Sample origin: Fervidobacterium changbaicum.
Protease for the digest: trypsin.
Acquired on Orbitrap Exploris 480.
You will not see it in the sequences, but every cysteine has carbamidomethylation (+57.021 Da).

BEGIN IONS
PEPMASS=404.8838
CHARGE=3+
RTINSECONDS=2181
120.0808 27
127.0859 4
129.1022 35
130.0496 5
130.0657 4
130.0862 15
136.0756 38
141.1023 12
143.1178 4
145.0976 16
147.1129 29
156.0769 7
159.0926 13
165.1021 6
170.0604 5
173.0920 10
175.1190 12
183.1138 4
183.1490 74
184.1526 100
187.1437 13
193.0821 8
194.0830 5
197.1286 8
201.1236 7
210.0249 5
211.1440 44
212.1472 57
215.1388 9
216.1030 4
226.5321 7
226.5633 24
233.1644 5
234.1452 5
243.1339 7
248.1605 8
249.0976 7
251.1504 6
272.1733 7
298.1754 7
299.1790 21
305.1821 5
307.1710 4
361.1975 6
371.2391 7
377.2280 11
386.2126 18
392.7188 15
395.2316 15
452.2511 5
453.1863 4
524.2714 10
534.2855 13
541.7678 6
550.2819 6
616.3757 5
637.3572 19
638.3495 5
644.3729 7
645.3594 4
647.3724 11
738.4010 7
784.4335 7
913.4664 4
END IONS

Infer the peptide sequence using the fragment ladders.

For the precursor at m/z 404.8838 in charge state 3+, the neutral mass is 1211.630 Da.

With water plus a proton (19.018) as the starting point, the y ladder from the C-terminus reads:
y1 147.1129: +128.0951 = K
y2 234.1452: +87.0323 = S
y3 305.1821: +71.0369 = A
y5 534.2855: +229.1034 = a gap (could be Q + T, in either order)
y6 647.3724: +113.0869 = L/I
y7 784.4335: +137.0611 = H
y8 913.4664: +129.0329 = E
Subtracting the last y ion from MH+: 299.17 = a gap (could be L/I + W, in either order)

So far the sequence reads {299.17}EHL{229.1034}ASK, with masses in place of the unread parts. Mass does not tell L from I, so L stands for either.

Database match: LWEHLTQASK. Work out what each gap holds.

Gap 299.17 -> LW (299.163)
Gap 229.1034 -> TQ (229.106)
Calculated mass 1211.630 Da; observed 1211.630 Da.

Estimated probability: 0.99
Peak identities: [(129.1022, "y1-H2O"), (130.0862, "y1-NH3"), (147.1129, "y1"), (159.0926, "imm W"), (234.1452, "y2"), (272.1733, "a2"), (305.1821, "y3"), (392.7188, "y7²⁺"), (534.2855, "y5"), (541.7678, "y9-NH3²⁺"), (550.2819, "y9²⁺"), (647.3724, "y6"), (784.4335, "y7"), (913.4664, "y8")]